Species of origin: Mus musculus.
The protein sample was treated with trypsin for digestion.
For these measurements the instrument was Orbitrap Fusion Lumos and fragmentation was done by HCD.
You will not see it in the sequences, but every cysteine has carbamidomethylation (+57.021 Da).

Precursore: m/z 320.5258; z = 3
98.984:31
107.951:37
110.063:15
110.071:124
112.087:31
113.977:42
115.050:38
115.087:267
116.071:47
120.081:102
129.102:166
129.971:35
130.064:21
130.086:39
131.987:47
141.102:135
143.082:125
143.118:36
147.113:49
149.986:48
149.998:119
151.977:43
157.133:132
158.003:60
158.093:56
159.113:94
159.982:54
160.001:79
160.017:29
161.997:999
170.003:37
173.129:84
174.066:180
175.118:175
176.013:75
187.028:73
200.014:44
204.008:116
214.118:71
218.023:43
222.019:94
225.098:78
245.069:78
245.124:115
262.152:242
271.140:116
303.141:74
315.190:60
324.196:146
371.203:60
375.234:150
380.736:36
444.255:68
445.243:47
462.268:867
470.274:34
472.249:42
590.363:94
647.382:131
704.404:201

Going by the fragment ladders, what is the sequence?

The neutral mass is 958.556 Da for the 3+ precursor at m/z 320.5258.

y series from the C-terminal end, starting value H2O + H+ (19.018):
y1 175.118: +156.100 = R
y2 262.152: +87.034 = S
y3 375.234: +113.082 = L/I
y4 462.268: +87.034 = S
y? 704.404: +242.136 = a gap that may be E + L/I, or K + N (this step gives no order)
Gap between the last y ion and the whole peptide (MH+): 255.16 = a gap that may be R + V (this step gives no order)

Result: [gap 255.16][gap 242.136]SLSR, incomplete where a mass is shown. L = Leu or Ile.

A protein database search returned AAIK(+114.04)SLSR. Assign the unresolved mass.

255.16 = AAI (calculated 255.158)
242.136 = K(+114.04) (calculated 242.138)
Whole peptide: calculated 958.556 Da, measured 958.556.

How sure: very strong
Fragment annotation:
175.12 y1 +R
262.15 y2 +S
375.23 y3 +L
462.27 y4 +S
704.40 y5 +K(+114.04)
143.08 b2 +AA
158.09 y1-NH3
245.12 y2-NH3
444.26 y4-H2O
445.24 y4-NH3
115.09 a2
112.09 imm R-NH3